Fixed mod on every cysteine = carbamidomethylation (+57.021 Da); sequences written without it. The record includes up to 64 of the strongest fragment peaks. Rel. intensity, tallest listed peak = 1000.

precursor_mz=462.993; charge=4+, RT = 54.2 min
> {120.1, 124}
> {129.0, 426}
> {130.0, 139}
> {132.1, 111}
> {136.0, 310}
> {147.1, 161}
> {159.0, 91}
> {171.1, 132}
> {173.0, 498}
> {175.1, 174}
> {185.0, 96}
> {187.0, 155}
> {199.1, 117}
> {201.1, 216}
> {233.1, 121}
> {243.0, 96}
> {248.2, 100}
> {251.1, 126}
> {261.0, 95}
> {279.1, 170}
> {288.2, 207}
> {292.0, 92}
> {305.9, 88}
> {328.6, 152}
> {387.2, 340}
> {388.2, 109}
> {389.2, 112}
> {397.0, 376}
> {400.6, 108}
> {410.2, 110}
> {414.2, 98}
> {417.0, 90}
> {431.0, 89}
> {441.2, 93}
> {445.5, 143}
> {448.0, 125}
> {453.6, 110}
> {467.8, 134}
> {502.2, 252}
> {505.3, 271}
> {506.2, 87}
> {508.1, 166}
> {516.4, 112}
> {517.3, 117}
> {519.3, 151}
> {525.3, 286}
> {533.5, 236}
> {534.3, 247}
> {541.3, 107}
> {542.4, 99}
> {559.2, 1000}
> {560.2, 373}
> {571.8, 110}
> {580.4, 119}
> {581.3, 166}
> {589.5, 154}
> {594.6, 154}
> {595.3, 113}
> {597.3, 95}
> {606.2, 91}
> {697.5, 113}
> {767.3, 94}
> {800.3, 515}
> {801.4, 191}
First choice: KGDNKIDYDQIGDVLR [confident]
Modifications: none
Chemical formula: C79H129N23O28
Monoisotopic mass: 1847.9377 Da
Share of listed intensity explained: 36%
Backbone bonds with an ion: 8 of 15
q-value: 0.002
Protein match: EF-hand domain-containing protein (A0A913YBM6)
Residues: 48-63
Observed mass: 1847.943 Da
Ion assignments: 175.1 (y1) | 288.2 (y2) | 387.2 (y3) | 502.2 (y4) | 559.2 (y5) | 800.3 (y7) | 597.3 (y10++) | 328.6 (b6++) | 467.8 (b8++) | 525.3 (b9++) | 136.0 (imm Y) | 388.2 (y3 iso1) | 560.2 (y5 iso1) | 801.4 (y7 iso1)

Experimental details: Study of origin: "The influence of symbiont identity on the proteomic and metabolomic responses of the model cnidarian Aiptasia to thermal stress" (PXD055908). Origin (species): Exaiptasia diaphana. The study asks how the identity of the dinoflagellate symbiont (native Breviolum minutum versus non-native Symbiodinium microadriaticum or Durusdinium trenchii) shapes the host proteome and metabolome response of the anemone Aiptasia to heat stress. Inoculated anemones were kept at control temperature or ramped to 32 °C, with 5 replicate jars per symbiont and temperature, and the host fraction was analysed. Sample details: material: host tissue fraction (symbionts removed). The proteins underwent trypsin digestion. Mass spectrometer Orbitrap Fusion Lumos, fragmentation HCD. Fragment tolerance: 0.5 m/z.